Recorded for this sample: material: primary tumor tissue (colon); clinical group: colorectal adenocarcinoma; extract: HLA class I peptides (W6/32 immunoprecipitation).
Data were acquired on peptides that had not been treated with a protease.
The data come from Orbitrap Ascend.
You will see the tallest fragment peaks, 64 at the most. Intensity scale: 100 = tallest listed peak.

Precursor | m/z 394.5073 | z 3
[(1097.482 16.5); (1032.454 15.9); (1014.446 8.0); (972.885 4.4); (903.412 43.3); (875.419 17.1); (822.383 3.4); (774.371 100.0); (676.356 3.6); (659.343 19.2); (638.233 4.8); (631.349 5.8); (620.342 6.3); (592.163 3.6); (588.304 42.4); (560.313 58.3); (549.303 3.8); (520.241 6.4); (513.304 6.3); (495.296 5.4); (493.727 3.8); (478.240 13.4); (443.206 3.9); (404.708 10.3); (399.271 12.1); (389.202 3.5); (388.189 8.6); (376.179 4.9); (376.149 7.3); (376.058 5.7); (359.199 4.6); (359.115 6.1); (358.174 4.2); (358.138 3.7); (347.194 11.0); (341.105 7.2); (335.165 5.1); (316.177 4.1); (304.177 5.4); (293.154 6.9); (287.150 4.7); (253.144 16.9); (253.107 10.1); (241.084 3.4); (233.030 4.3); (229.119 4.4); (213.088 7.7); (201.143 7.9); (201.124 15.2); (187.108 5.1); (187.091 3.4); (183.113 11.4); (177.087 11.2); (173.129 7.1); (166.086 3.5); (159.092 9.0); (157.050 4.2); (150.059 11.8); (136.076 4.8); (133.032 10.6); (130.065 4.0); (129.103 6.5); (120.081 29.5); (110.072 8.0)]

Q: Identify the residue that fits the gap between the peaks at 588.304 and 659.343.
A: Subtraction gives 71.039, which matches the residue mass of alanine (A) (71.037).

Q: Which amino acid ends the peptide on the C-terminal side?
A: Methionine, written M.

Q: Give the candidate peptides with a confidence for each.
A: FRFHADEEM
Match confidence: 0.99

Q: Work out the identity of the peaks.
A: immonium H (110.072), immonium F (120.081), y1+ (150.059), b2-NH3+ (287.150), b2+ (304.177), b7-H2O++ (443.206), a4+ (560.313), b4+ (588.304), a5+ (631.349), b5+ (659.343), b6+ (774.371), a7+ (875.419), b7+ (903.412), b8-H2O+ (1014.446), b8+ (1032.454)

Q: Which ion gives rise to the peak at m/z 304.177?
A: The ion at m/z 304.177 is b2+, corresponding to the first 2 residues (FR), charge 1+.

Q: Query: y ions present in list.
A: y1.

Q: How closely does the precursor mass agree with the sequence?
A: We calculate m/z 394.5063, so the error is +2.5 ppm.

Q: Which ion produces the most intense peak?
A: What appears at m/z 774.371 is b6+, namely the first 6 residues (FRFHAD), charge 1+.